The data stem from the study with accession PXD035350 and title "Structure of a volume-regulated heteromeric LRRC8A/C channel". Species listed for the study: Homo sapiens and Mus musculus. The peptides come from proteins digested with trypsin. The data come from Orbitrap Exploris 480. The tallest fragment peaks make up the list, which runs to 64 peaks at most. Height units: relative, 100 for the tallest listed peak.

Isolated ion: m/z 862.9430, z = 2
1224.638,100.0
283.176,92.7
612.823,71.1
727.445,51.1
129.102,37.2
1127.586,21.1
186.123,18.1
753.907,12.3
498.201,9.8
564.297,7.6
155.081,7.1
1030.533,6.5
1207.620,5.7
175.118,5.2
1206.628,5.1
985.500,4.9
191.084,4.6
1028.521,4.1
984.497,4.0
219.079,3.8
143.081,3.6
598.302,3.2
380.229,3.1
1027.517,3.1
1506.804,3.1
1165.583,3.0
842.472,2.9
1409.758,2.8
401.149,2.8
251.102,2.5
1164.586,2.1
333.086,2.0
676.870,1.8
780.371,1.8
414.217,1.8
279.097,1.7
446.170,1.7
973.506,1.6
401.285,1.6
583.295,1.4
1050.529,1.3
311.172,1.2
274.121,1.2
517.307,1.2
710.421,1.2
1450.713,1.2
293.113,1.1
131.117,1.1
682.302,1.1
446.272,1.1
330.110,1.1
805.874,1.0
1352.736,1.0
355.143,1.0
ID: SMPGKPPGMDPIASALR
Confidence: 99%
Alternative assignments: none found
Mods: none
Formula: C74H125N21O22S2
Error: -2.0 ppm
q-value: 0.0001
Measured neutral mass: 1723.871 Da
Order not shown by the fragments: S1-M2, P11-I12, S14-L16
What each peak is:
155.081 → int(PG)
175.118 → y1
186.123 → int(GK)
191.084 → a2
219.079 → b2
283.176 → int(PGK)
355.143 → b4-H2O
380.229 → int(PGKP)
401.149 → int(PGMD)
414.217 → int(MPGK)
446.272 → y4
498.201 → int(PPGMD)
517.307 → y5
564.297 → y11++
598.302 → b6
612.823 → y12++
676.870 → y13++
710.421 → y7-NH3
727.445 → y7
753.907 → y15++
842.472 → y8
973.506 → y9
1030.533 → y10
1127.586 → y11
1206.628 → y12-H2O
1207.620 → y12-NH3
1224.638 → y12
1352.736 → y13
1409.758 → y14
1506.804 → y15